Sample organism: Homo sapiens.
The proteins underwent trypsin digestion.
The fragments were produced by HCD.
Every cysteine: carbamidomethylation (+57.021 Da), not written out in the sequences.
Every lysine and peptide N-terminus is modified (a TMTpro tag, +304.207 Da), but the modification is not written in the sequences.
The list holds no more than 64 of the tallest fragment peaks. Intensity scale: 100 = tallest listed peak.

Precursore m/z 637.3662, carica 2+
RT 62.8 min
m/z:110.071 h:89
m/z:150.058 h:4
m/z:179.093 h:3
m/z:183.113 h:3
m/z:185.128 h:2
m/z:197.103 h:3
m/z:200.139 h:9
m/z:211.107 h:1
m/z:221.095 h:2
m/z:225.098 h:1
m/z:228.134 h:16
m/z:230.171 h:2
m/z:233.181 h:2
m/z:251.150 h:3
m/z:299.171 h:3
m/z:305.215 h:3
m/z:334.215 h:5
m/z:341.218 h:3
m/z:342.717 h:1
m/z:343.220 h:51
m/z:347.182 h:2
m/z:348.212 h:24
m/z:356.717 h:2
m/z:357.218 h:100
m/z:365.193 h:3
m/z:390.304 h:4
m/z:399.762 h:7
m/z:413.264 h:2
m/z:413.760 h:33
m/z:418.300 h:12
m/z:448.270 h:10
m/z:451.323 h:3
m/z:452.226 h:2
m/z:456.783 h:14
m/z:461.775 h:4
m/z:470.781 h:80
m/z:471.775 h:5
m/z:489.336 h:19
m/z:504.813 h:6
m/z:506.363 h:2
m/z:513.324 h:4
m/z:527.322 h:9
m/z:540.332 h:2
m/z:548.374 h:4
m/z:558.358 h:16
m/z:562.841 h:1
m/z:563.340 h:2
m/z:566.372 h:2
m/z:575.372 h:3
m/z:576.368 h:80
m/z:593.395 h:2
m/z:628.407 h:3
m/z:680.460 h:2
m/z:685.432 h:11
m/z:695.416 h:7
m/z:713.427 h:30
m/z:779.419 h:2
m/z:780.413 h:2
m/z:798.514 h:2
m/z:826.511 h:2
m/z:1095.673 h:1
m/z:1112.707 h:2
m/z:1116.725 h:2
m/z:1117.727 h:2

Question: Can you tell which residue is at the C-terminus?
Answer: M (methionine).

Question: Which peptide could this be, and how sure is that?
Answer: LASHLNLAM (confidence 0.99)

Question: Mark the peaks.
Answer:
110.071 → immonium H
150.058 → y1
185.128 → LA internal
197.103 → SH-CO internal
200.139 → LN-CO internal
221.095 → y2
225.098 → SH internal
228.134 → LN internal
251.150 → HL internal
299.171 → NLA internal
305.215 → tag ion
341.218 → LNL internal
348.212 → b4-H2O^2
357.218 → b4^2
365.193 → HLN internal
390.304 → a1
413.760 → b5^2
418.300 → b1
452.226 → SHLN internal
461.775 → b6-H2O^2
470.781 → b6^2
489.336 → b2
527.322 → b7^2
548.374 → a3
558.358 → b3-H2O
562.841 → b8^2
576.368 → b3
685.432 → a4
695.416 → b4-H2O
713.427 → b4
798.514 → a5
826.511 → b5

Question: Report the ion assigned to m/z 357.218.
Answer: What appears at m/z 357.218 is b4^2, namely the first 4 residues (LASH), charge 2+.

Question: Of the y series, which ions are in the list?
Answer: y1 and y2.

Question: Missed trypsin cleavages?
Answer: The peptide contains none.